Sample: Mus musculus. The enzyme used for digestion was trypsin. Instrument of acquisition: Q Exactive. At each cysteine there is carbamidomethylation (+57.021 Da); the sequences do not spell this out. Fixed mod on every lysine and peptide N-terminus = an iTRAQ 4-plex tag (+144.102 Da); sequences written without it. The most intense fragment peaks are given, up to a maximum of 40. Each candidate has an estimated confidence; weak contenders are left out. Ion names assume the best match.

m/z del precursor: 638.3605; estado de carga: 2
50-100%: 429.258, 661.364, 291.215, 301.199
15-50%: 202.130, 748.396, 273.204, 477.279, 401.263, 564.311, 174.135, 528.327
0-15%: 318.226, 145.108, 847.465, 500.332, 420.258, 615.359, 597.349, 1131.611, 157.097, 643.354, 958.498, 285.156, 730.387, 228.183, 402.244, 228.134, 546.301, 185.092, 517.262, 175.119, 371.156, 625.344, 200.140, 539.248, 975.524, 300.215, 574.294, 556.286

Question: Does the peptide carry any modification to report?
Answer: No, there is none to report.

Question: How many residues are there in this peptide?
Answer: 10 residues.

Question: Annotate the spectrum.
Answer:
- 291.215: y1 +K
- 420.258: y2 +E
- 477.279: y3 +G
- 564.311: y4 +S
- 661.364: y5 +P
- 748.396: y6 +S
- 847.465: y7 +V
- 975.524: y8 +Q
- 202.130: b1 +G
- 301.199: b2 +V
- 429.258: b3 +Q
- 528.327: b4 +V
- 615.359: b5 +S
- 402.244: y2-H2O
- 546.301: y4-H2O
- 643.354: y5-H2O
- 730.387: y6-H2O
- 958.498: y8-NH3
- 597.349: b5-H2O
- 174.135: a1
- 273.204: a2
- 401.263: a3
- 500.332: a4
- 157.097: int. SP-CO
- 185.092: int. SP
- 200.140: int. VQ-CO
- 228.134: int. VQ
- 371.156: int. PSGE
- 145.108: intact tag

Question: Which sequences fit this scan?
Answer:
  GVQVSPSGEK, probability 99%

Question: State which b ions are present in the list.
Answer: b1, b2, b3, b4 and b5.

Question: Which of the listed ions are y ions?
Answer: y1, y2, y3, y4, y5, y6, y7 and y8.

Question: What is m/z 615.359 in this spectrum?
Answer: m/z 615.359 corresponds to b5, i.e. the first 5 residues (GVQVS), charge 1+.